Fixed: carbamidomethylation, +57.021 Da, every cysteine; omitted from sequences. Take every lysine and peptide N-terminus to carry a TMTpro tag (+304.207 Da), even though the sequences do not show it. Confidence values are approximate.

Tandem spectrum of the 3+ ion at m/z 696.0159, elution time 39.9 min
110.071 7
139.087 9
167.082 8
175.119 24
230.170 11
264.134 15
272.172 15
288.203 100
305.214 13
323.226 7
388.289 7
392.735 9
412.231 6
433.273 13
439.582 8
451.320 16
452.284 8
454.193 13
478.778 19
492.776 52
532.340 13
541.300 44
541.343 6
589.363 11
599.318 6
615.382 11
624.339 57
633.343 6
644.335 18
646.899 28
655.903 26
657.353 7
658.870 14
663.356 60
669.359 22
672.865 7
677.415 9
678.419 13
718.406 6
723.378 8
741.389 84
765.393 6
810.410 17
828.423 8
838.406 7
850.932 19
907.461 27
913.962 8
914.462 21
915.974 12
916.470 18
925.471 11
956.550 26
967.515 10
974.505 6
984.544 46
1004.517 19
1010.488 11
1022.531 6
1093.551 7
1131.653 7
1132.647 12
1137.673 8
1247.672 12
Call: PRPEAEPPS[+79.9663]PPSGDLR (0.99)
Modifications: phosphorylation on S9; Molecular formula: C81[13C]7H142N23[15N]2O31P; Intensity explained: 59%; Cleavages seen: 7 of 15; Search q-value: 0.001; Protein: TBC1 domain family member 22A (TBC1D22A, Q8WUA7); Taxon: Homo sapiens; Order not shown by the fragments: P1-E4, A5-E6, P8-S9, P11-D14
Peak assignments:
110.071 7 unassigned
139.087 9 unassigned
167.082 8 unassigned
175.119 24 y1
230.170 11 unassigned
264.134 15 unassigned
272.172 15 unassigned
288.203 100 y2
305.214 13 whole tag
323.226 7 unassigned
388.289 7 unassigned
392.735 9 b4++
412.231 6 unassigned
433.273 13 unassigned
439.582 8 unassigned
451.320 16 unassigned
452.284 8 unassigned
454.193 13 internal PPSGD
478.778 19 unassigned
492.776 52 b6++
532.340 13 unassigned
541.300 44 b7++
541.343 6 b2-NH3
589.363 11 unassigned
599.318 6 unassigned
615.382 11 unassigned
624.339 57 b9-H3PO4++
633.343 6 unassigned
644.335 18 y6
646.899 28 unassigned
655.903 26 unassigned
657.353 7 unassigned
658.870 14 unassigned
663.356 60 precursor-H3PO4+++
669.359 22 unassigned
672.865 7 b10-H3PO4++
677.415 9 unassigned
678.419 13 unassigned
718.406 6 unassigned
723.378 8 y7-H2O
741.389 84 y7
765.393 6 unassigned
810.410 17 y8-H3PO4
828.423 8 unassigned
838.406 7 unassigned
850.932 19 b14-H3PO4++
907.461 27 y9-H3PO4
913.962 8 unassigned
914.462 21 unassigned
915.974 12 unassigned
916.470 18 unassigned
925.471 11 unassigned
956.550 26 a6
967.515 10 b6-NH3
974.505 6 unassigned
984.544 46 b6
1004.517 19 y10-H3PO4
1010.488 11 unassigned
1022.531 6 unassigned
1093.551 7 unassigned
1131.653 7 unassigned
1132.647 12 unassigned
1137.673 8 unassigned
1247.672 12 b9-H3PO4

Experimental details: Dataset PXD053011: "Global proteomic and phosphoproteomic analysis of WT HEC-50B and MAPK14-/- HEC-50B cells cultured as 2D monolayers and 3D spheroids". Organism of origin: Homo sapiens. Protein cleavage by trypsin. These are HCD spectra acquired on Orbitrap Exploris 480.